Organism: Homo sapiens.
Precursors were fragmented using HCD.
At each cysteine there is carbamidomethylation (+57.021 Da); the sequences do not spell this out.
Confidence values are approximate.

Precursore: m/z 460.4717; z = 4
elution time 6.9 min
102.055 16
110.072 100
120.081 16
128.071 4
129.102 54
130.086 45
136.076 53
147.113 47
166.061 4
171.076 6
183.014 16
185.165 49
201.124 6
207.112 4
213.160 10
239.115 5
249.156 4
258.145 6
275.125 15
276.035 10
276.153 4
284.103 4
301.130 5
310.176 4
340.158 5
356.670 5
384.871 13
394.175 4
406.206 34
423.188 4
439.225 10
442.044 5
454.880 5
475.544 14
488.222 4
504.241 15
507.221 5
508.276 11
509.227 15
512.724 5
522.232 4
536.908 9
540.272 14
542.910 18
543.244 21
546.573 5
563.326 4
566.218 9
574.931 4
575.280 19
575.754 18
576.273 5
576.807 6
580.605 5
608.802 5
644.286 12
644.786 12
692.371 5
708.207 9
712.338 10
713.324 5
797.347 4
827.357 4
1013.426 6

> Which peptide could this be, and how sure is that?
VLTTHHHWDHAGGNEK, 99%

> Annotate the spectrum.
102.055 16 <imm(E)>
110.072 100 <imm(H)>
120.081 16 <?>
128.071 4 <?>
129.102 54 <y1-H2O>
130.086 45 <y1-NH3>
136.076 53 <?>
147.113 47 <y1>
166.061 4 <?>
171.076 6 <?>
183.014 16 <?>
185.165 49 <a2>
201.124 6 <?>
207.112 4 <?>
213.160 10 <b2>
239.115 5 <internal-TH>
249.156 4 <?>
258.145 6 <y2-H2O>
275.125 15 <internal-HH>
276.035 10 <?>
276.153 4 <y2>
284.103 4 <?>
301.130 5 <?>
310.176 4 <?>
340.158 5 <?>
356.670 5 <y7^2+>
384.871 13 <?>
394.175 4 <?>
406.206 34 <?>
423.188 4 <?>
439.225 10 <?>
442.044 5 <?>
454.880 5 <?>
475.544 14 <y12^3+>
488.222 4 <?>
504.241 15 <y5>
507.221 5 <y9^2+>
508.276 11 <?>
509.227 15 <y13^3+>
512.724 5 <?>
522.232 4 <?>
536.908 9 <?>
540.272 14 <?>
542.910 18 <y14^3+>
543.244 21 <y14^3+ 13C>
546.573 5 <?>
563.326 4 <?>
566.218 9 <?>
574.931 4 <?>
575.280 19 <y6>
575.754 18 <y10^2+>
576.273 5 <?>
576.807 6 <?>
580.605 5 <y15^3+>
608.802 5 <?>
644.286 12 <y11^2+>
644.786 12 <y11^2+ 13C>
692.371 5 <?>
708.207 9 <?>
712.338 10 <y7>
713.324 5 <?>
797.347 4 <?>
827.357 4 <y8>
1013.426 6 <?>

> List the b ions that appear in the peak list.
b2.